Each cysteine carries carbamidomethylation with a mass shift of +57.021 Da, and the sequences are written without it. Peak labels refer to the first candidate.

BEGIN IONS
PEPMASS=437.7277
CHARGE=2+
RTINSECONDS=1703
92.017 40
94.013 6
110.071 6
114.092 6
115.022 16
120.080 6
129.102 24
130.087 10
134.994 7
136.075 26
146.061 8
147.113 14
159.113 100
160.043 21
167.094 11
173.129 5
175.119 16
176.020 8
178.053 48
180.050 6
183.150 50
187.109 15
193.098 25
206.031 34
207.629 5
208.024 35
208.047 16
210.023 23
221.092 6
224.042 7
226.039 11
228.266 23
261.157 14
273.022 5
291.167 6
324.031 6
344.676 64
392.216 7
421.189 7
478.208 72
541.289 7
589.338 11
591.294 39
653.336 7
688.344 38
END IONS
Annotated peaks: y1-H2O 129.10, y1-NH3 130.09, y1 147.11, a2 159.11, b2 187.11, y3 261.16, y7++ 344.68, y4 421.19, y5 478.21, y6 591.29, y7 688.34
Possible sequences:
* SVPIGCGGK [99%]
Mods: only the fixed ones | Calculated monoisotopic mass: 873.4378 Da | Matched intensity: 43% | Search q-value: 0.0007 | Residues the ladder does not order: S1-V2

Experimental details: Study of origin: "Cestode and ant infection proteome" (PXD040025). Species of origin: Temnothorax nylanderi. The study asks how the cestode Anomotaenia brevis changes its ant intermediate host Temnothorax nylanderi, which lives longer and changes behaviour and colour when infected. Haemolymph proteomes of infected ants and uninfected ants were compared to find parasite-secreted proteins and shifts in host proteins. Protease: trypsin. The mass spectrometer used was Q Exactive HF, with HCD as the fragmentation method.